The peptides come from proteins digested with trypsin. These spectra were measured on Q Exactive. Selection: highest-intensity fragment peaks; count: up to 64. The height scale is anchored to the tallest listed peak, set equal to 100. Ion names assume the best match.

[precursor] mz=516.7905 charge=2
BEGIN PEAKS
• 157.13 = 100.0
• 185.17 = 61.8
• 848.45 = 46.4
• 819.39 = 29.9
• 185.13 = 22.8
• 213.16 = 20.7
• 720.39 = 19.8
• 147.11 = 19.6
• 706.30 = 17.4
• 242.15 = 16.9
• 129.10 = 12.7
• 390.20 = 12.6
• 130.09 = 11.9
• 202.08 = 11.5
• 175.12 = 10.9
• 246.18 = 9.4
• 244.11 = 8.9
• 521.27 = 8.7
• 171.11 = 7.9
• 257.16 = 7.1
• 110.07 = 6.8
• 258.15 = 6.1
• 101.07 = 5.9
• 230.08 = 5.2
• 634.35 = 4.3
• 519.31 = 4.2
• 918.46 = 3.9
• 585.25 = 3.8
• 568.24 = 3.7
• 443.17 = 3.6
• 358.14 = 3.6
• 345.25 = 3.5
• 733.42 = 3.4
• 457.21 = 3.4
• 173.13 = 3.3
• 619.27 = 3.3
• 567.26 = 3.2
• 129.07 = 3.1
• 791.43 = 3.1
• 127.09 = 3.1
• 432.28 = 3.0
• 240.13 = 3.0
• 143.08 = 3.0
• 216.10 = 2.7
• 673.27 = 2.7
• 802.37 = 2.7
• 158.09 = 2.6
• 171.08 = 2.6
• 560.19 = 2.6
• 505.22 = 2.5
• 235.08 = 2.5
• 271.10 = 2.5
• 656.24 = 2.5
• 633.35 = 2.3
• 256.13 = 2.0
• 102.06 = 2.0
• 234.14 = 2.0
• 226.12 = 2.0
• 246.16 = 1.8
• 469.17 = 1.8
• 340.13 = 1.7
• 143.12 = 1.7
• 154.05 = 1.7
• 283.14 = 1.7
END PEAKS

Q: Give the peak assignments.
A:
101.07 → int GA-CO
129.07 → int GA
129.10 → y1-H2O
130.09 → y1-NH3
143.12 → int LG-CO
147.11 → y1
157.13 → a2
171.11 → int LG
185.13 → b2
202.08 → int SN
216.10 → int GAS
242.15 → b3
246.18 → y2
345.25 → y3
432.28 → y4
519.31 → y5
633.35 → y6
720.39 → y7
791.43 → y8
848.45 → y9

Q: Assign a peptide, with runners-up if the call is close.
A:
1) ALGASNSSVVK: secure

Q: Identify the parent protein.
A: ABC3 transporter permease protein domain-containing protein (HMPREF9195_02237, A0AA87NPZ9, Treponema medium), residues 290 to 300.

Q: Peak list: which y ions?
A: y1, y2, y3, y4, y5, y6, y7, y8 and y9.